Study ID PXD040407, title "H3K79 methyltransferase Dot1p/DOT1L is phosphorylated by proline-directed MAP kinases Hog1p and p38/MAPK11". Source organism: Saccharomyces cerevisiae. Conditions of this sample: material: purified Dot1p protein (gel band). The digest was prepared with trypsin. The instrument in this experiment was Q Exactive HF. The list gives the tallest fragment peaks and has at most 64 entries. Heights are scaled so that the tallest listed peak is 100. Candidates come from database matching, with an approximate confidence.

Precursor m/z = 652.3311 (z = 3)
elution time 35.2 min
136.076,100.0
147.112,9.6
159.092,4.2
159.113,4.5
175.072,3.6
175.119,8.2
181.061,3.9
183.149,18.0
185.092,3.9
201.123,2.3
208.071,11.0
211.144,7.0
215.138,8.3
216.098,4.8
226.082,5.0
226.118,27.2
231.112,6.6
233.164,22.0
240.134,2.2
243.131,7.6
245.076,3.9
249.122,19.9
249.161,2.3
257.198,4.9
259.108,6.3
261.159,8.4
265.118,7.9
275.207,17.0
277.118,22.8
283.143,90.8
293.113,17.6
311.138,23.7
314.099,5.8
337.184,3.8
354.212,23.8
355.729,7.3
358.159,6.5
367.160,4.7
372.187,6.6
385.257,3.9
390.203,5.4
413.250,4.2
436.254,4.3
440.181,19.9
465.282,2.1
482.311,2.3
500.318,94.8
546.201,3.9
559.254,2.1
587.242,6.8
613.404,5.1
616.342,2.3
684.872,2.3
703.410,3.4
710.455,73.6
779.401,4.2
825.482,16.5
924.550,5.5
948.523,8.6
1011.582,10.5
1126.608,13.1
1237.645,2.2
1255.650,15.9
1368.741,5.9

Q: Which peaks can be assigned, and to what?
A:
147.112: y1
275.207: y2
500.318: y4
613.404: y5
710.455: y6
355.729: y6^2
825.482: y7
924.550: y8
1011.582: y9
1126.608: y10
1255.650: y11
1368.741: y12
684.872: y12^2
311.138: b2
440.181: b3
257.198: y2-18
385.257: y3-18
482.311: y4-18
1237.645: y11-18
283.143: a2
183.149: internal PL-28
211.144: internal PL
215.138: internal IE-28
226.118: internal PQ
233.164: internal FI-28
243.131: internal IE
245.076: internal ED
249.122: internal EF-28
259.108: internal EF-18
261.159: internal FI
265.118: internal YE-28
277.118: internal EF
293.113: internal YE
354.212: internal PQK
358.159: internal IED
390.203: internal EFI
436.254: internal PLPQ
136.076: imm(Y)

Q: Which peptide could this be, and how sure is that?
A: FYEFIEDSVDPLPQKK
Reliability: confident, 99%

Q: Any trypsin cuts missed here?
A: Yes, 1; the enzyme did not cut after K15.